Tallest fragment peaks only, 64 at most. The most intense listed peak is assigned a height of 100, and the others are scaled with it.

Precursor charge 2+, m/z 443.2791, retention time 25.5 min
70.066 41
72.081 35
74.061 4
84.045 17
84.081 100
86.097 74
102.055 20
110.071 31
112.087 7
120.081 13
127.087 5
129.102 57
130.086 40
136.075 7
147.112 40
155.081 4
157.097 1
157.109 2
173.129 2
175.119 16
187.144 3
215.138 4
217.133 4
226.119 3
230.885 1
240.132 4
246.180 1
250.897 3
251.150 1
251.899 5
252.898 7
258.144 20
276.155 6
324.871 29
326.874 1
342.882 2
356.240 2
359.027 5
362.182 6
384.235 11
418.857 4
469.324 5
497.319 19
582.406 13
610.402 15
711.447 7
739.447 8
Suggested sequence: RQVLLEK
Match confidence: 85%
Competing matches: QRVLIEK (10%)
Another sequence also explains some of the peaks.
Modifications: none | Elemental formula: C39H72N12O11 | Calculated monoisotopic mass: 884.5444 Da | Mass error: -0.8 ppm | Matched intensity: 70% | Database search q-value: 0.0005 | Order taken from the database: R1-V3
Matched peaks for the first candidate: 147.11 is y1, 276.16 is y2, 384.24 is b3, 497.32 is b4, 610.40 is b5, 739.45 is b6, 129.10 is y1-H2O, 130.09 is y1-NH3, 258.14 is y2-H2O, 356.24 is a3, 469.32 is a4, 582.41 is a5, 711.45 is a6, 72.08 is imm V, 84.05 is imm E-H2O, 84.08 is imm K-NH3, 86.10 is imm L/I, 102.06 is imm E, 112.09 is imm R-NH3

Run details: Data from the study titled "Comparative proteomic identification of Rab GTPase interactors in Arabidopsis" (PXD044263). Sample source (organism): Arabidopsis thaliana. Experimental condition: strain: Col-0; material: roots; treatment: naphthyl acetic acid; dose: 5 µM; time: 3 days after treatment (17 days growth); medium: 0.3x Murashige and Skoog, 1% sucrose, liquid; extract: anti-GFP co-immunoprecipitation of crosslinked microsomes. The proteins underwent trypsin digestion. The instrument in this experiment was Q Exactive.